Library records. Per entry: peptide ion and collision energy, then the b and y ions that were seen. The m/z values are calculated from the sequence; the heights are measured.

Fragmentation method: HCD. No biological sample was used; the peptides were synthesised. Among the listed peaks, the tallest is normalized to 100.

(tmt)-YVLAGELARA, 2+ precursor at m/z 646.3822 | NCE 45
* [246.156,21] = y2
* [317.193,14] = y3
* [393.234,100] = b1
* [430.277,43] = y4
* [492.302,77] = b2
* [605.386,59] = b3
* [616.341,25] = y6
* [676.423,29] = b4
* [687.378,27] = y7
* [733.445,50] = b5
* [800.462,32] = y8
* [862.487,79] = b6
* [899.531,23] = y9
* [975.571,12] = b7
* [1046.608,9] = b8

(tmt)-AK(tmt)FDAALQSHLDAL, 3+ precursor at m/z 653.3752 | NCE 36
* [132.102,2] = y1
* [203.139,5] = y2
* [301.207,2] = b1
* [329.736,2] = b2^2
* [403.270,2] = b3^2
* [460.784,56] = b4^2
* [496.302,17] = b5^2
* [531.821,79] = b6^2
* [568.309,4] = y5
* [588.363,67] = b7^2
* [652.392,100] = b8^2
* [655.341,2] = y6
* [695.908,88] = b9^2
* [764.438,5] = b10^2
* [920.561,2] = b4
* [1062.635,4] = b6
* [1175.719,4] = b7
* [1303.777,2] = b8

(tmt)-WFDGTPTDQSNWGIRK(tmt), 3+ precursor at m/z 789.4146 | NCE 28
* [351.745,2] = y4^2
* [376.276,11] = y1
* [416.250,25] = b1
* [444.784,4] = y5^2
* [501.806,1] = y6^2
* [545.322,3] = y7^2
* [563.318,8] = b2
* [609.351,100] = y8^2
* [666.865,4] = y9^2
* [678.345,58] = b3
* [702.482,2] = y4
* [735.366,3] = b4
* [765.915,28] = y11^2
* [816.439,4] = y12^2
* [836.414,17] = b5
* [844.950,77] = y13^2
* [902.463,8] = y14^2
* [975.997,13] = y15^2
* [995.984,2] = b15^2
* [1149.541,14] = b8

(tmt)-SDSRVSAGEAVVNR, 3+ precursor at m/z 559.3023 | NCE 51
* [175.119,100] = y1
* [289.162,17] = y2
* [317.202,24] = b1
* [338.185,14] = b4^2
* [344.193,7] = y6^2
* [387.719,1] = b5^2
* [388.230,21] = y3
* [431.235,7] = b6^2
* [432.229,96] = b2
* [466.754,3] = b7^2
* [495.264,21] = b8^2
* [519.261,23] = b3
* [558.336,30] = y5
* [559.786,85] = b9^2
* [595.304,17] = b10^2
* [622.839,14] = y12^2
* [644.838,3] = b11^2
* [675.362,2] = b4
* [744.400,19] = y7
* [815.437,13] = y8
* [902.469,19] = y9
* [1001.537,9] = y10
* [1118.564,6] = b9
* [1189.601,3] = b10

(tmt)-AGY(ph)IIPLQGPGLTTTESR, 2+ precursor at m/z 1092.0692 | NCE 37
* [175.119,16] = y1
* [262.151,29] = y2
* [301.207,34] = b1
* [358.229,23] = b2
* [391.194,6] = y3
* [492.241,6] = y4
* [593.289,8] = y5
* [601.258,71] = b3
* [694.337,10] = y6
* [714.343,83] = b4
* [807.421,5] = y7
* [827.427,94] = b5
* [864.442,3] = y8
* [924.479,5] = b6
* [961.495,18] = y9
* [1018.516,32] = y10
* [1037.563,9] = b7
* [1146.575,12] = y11
* [1165.622,9] = b8
* [1222.643,5] = b9
* [1259.659,5] = y12
* [1356.712,100] = y13
* [1469.796,14] = y14
* [1582.880,6] = y15
* [1882.931,2] = y17

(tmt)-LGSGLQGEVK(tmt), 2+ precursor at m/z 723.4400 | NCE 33
* [343.254,84] = b1
* [376.276,100] = y1
* [400.276,32] = b2
* [475.344,64] = y2
* [487.308,31] = b3
* [544.329,31] = b4
* [604.387,12] = y3
* [657.413,40] = b5
* [661.408,61] = y4
* [785.472,37] = b6
* [789.467,28] = y5
* [842.493,10] = b7
* [902.551,7] = y6
* [959.572,15] = y7
* [971.536,37] = b8
* [1046.604,9] = y8
* [1070.604,18] = b9
* [1103.626,43] = y9

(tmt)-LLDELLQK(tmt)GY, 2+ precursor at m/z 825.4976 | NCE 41
* [343.254,63] = b1
* [456.338,25] = b2
* [571.365,100] = b3
* [596.361,41] = y3
* [700.408,89] = b4
* [706.450,10] = b8^2
* [724.419,31] = y4
* [734.961,4] = b9^2
* [813.492,64] = b5
* [837.503,24] = y5
* [926.576,34] = b6
* [950.587,12] = y6
* [1054.635,18] = b7
* [1079.630,14] = y7
* [1194.657,9] = y8
* [1307.741,9] = y9

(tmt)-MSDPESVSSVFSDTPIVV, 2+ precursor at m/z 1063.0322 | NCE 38
* [217.155,10] = y2
* [361.211,9] = b1
* [427.292,9] = y4
* [448.243,8] = b2
* [563.270,100] = b3
* [789.365,28] = b5
* [876.397,32] = b6
* [975.465,26] = b7
* [1062.497,9] = b8
* [1149.530,17] = b9
* [1248.598,14] = b10
* [1395.666,7] = b11
* [1597.725,5] = b13

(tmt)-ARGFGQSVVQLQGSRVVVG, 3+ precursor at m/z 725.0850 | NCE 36
* [175.108,16] = y2
* [229.158,8] = b2^2
* [301.207,8] = b1
* [359.714,4] = b5^2
* [423.743,16] = b6^2
* [467.259,76] = b7^2
* [516.793,92] = b8^2
* [566.327,76] = b9^2
* [630.357,100] = b10^2
* [673.399,56] = y7
* [686.899,24] = b11^2
* [750.928,20] = b12^2
* [801.458,60] = y8
* [901.005,4] = b15^2
* [914.542,60] = y9
* [933.510,16] = b7
* [950.539,8] = b16^2
* [1000.074,12] = b17^2
* [1032.579,16] = b8
* [1042.600,44] = y10
* [1131.647,16] = b9
* [1141.669,32] = y11
* [1259.706,8] = b10
* [1327.769,4] = y13

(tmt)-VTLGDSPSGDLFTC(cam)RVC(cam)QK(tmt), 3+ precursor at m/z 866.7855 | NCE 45
* [329.239,100] = b1
* [376.276,60] = y1
* [430.286,63] = b2
* [504.334,17] = y2
* [543.370,20] = b3
* [600.392,18] = b4
* [664.365,37] = y3
* [715.419,84] = b5
* [720.886,14] = y9^2
* [763.433,20] = y4
* [802.451,31] = b6
* [898.953,7] = y13^2
* [942.469,4] = y14^2
* [1028.493,4] = y16^2
* [1043.557,4] = b9
* [1079.565,5] = y6
* [1158.584,24] = b10
* [1327.681,5] = y8
* [1440.765,6] = y9

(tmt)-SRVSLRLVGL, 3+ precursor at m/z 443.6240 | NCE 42
* [132.102,100] = y1
* [189.123,68] = y2
* [237.155,68] = b2^2
* [286.690,11] = b3^2
* [317.202,21] = b1
* [330.206,37] = b4^2
* [386.748,42] = b5^2
* [464.798,11] = b6^2
* [473.303,5] = b2
* [557.377,26] = y5
* [670.461,16] = y6
* [757.493,42] = y7
* [772.488,16] = b5
* [856.561,21] = y8